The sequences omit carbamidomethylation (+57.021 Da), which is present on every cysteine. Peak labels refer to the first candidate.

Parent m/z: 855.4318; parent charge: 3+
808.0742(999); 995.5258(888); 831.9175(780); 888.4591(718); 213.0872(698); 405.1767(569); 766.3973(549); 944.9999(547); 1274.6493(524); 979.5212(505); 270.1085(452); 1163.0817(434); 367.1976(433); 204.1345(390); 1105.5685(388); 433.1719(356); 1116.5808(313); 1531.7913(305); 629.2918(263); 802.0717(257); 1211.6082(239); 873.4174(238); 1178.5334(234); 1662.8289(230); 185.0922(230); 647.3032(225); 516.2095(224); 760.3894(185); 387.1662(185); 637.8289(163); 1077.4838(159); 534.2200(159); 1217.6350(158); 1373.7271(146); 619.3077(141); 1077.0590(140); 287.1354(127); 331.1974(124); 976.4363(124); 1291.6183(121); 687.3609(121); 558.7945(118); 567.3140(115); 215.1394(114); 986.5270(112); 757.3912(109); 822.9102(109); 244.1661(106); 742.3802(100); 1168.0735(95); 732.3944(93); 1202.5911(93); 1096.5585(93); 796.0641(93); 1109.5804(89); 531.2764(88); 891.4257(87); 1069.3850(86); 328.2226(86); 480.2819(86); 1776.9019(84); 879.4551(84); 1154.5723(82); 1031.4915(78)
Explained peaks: y2+ = 204.1345, y3+ = 367.1976, y4+ = 480.2819, y5+ = 567.3140, y9+ = 979.5212, y10+ = 1116.5808, y10++ = 558.7945, y11+ = 1217.6350, y12+ = 1274.6493, y12++ = 637.8289, y13+ = 1373.7271, y13++ = 687.3609, y15+ = 1531.7913, y15++ = 766.3973, y16+ = 1662.8289, y16++ = 831.9175, y17++ = 888.4591, y18++ = 944.9999, y19++ = 995.5258, y20++ = 1077.0590, y21++ = 1105.5685, y22++ = 1163.0817, y23++ = 1211.6082, y23+++ = 808.0742, y15-H2O++ = 757.3912, y16-H2O++ = 822.9102, y17-H2O++ = 879.4551, y19-H2O++ = 986.5270, y21-H2O++ = 1096.5585, y22-NH3++ = 1154.5723, int. PD-CO = 185.0922, int. PD = 213.0872, int. TL = 215.1394, int. PDG = 270.1085, int. TLL = 328.2226, int. PDGY = 433.1719, int. PDGYT = 534.2200, int. PDGYTL = 647.3032
Suggested sequence: AAPDGYTLLMGTVGTHGINQSLYGK, 0.99
Modifications: none
Molecular formula: C113H178N30O36S
Mass error: -0.2 ppm
Protein's organism: Cupriavidus necator

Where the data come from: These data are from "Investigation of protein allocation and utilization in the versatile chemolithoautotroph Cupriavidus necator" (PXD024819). Derived from Cupriavidus necator H16. Protease used: trypsin. Instrument: Q Exactive HF, HCD.